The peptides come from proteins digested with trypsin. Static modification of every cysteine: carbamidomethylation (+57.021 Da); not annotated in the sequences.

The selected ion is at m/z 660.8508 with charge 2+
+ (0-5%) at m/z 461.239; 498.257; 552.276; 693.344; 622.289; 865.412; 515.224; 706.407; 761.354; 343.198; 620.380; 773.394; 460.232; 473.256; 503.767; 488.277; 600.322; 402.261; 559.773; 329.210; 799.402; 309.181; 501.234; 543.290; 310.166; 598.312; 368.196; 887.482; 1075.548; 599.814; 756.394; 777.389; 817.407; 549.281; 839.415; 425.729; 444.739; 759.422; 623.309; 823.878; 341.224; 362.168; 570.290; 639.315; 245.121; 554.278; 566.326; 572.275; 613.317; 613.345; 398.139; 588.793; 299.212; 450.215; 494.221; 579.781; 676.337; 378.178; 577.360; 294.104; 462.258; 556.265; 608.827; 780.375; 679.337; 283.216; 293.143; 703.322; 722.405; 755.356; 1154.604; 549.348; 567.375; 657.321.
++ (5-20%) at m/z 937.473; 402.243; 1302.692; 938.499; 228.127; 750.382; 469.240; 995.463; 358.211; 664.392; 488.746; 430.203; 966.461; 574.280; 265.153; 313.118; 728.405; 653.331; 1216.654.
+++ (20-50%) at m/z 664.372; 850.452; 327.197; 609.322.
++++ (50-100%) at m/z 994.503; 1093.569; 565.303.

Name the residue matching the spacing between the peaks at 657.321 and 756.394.
Between the peaks lies a gap of 99.073, matching valine (V), for which the residue mass is 99.068.

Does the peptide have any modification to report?
Nope.

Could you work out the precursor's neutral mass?
It is 1319.687 Da, since (m/z − 1.00728) × 2 gives that value.

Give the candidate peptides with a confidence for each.
NLVGSWVYNLR
Assignment confidence: very high

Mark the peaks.
mz,ion
327.197,b(3)
402.243,y(3)
425.729,y(6)++
430.203,internal VGSW
460.232,y(7)-H2O++
469.240,y(7)++
488.746,y(8)-H2O++
565.303,y(4)
639.315,b(6)-H2O
657.321,b(6)
664.372,y(5)
728.405,a(7)
756.394,b(7)
850.452,y(6)
937.473,y(7)
994.503,y(8)
1075.548,y(9)-H2O
1093.569,y(9)

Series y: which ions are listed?
y3, y4, y5, y6, y7, y8 and y9.

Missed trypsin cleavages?
Zero.

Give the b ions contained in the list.
b3, b6 and b7.

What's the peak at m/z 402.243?
The peak at m/z 402.243 comes from y(3), that is, the last 3 residues (NLR), charge 1+.